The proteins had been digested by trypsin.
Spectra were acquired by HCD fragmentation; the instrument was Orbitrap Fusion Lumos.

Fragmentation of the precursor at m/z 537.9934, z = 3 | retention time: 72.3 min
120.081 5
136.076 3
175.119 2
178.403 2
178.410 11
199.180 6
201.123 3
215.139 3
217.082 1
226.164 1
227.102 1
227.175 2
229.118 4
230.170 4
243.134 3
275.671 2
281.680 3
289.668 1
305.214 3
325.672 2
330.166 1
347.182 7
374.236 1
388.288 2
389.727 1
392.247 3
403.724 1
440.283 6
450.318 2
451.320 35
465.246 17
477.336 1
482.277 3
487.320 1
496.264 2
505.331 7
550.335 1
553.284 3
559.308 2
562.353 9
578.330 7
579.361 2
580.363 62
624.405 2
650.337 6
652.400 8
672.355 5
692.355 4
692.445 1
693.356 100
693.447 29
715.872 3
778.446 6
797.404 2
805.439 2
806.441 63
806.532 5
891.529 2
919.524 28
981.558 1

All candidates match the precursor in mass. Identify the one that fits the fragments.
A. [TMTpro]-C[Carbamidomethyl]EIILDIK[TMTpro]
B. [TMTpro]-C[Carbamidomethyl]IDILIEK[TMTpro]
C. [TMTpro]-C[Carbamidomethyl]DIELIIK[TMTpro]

Answer: B ([TMTpro]-C[Carbamidomethyl]IDILIEK[TMTpro]).

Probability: 99%
Fragment ions:
y1 451.32
y1^2 226.16
y2 580.36
y3 693.45
y4 806.53
b1 465.25
b2 578.33
b3 693.36
b4 806.44
b5 919.52
y2-H2O 562.35
y2-H2O^2 281.68
a2 550.34
a4 778.45
a5 891.53
int(IL-CO) 199.18
int(ID-CO) 201.12
int(IE-CO) 215.14
int(IL) 227.18
int(ID) 229.12
int(IE) 243.13
intact tag 305.21